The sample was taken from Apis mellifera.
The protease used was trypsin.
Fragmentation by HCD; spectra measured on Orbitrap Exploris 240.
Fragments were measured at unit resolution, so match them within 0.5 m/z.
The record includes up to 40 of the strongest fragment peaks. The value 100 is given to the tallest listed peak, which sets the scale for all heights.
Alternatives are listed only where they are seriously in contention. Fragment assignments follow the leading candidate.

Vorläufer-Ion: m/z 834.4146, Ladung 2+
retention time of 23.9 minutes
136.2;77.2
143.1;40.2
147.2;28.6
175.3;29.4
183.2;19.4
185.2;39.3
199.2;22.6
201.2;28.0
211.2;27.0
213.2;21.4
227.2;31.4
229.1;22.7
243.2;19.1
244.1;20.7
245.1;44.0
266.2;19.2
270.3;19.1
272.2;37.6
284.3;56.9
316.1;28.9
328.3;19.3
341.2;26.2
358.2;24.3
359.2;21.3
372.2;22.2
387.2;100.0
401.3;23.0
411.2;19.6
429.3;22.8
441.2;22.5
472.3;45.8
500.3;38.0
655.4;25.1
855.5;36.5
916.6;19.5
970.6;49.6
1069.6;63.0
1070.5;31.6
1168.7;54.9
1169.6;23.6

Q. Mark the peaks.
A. 147.2: y1 +K | 284.3: y2 +H | 655.4: y5 +NQE | 855.5: y7 +SI | 970.6: y8 +D | 1069.6: y9 +V | 1168.7: y10 +V | 143.1: b2 +AA | 272.2: b3 +E | 387.2: b4 +D | 500.3: b5 +I | 266.2: y2-H2O | 244.1: a3 | 472.3: a5 | 1070.5: y9 13C | 1169.6: y10 13C

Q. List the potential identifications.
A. AAEDIVVDSINQEHK (confidence 0.99)

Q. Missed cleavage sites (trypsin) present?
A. Zero.

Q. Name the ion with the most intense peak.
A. m/z 387.2 is b4: the first 4 residues (AAED), charge 1+.

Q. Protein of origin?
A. alpha-1,2-Mannosidase (LOC413579, A0A7M7MTG9), residues 90 to 104.

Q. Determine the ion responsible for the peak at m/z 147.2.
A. m/z 147.2: y1, the last residue (K), charge 1+.